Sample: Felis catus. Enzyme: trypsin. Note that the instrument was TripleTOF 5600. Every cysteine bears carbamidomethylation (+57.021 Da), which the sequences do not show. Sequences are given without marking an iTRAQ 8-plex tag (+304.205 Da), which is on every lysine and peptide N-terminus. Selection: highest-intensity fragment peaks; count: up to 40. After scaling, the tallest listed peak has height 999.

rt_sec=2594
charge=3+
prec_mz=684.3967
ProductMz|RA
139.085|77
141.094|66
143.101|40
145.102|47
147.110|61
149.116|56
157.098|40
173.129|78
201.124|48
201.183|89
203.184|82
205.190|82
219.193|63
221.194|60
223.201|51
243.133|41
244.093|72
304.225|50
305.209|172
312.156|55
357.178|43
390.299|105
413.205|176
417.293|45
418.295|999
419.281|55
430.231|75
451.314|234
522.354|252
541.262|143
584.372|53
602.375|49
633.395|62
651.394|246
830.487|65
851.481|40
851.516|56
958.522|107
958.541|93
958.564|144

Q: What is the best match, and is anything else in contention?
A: IPSLDQLESIEAK
P(correct): 0.99
Other candidates: none found

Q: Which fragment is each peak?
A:
  451.314 y1
  522.354 y2
  651.394 y3
  851.516 y5
  418.295 b1
  602.375 b3
  830.487 b5
  958.541 b6
  633.395 y3-H2O
  584.372 b3-H2O
  390.299 a1
  243.133 int LE
  244.093 int DQ
  541.262 int PSLDQ
  305.209 whole tag

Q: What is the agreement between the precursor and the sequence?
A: The expected m/z is 684.3997, making the error -4.3 ppm.

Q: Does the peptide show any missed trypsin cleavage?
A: Zero.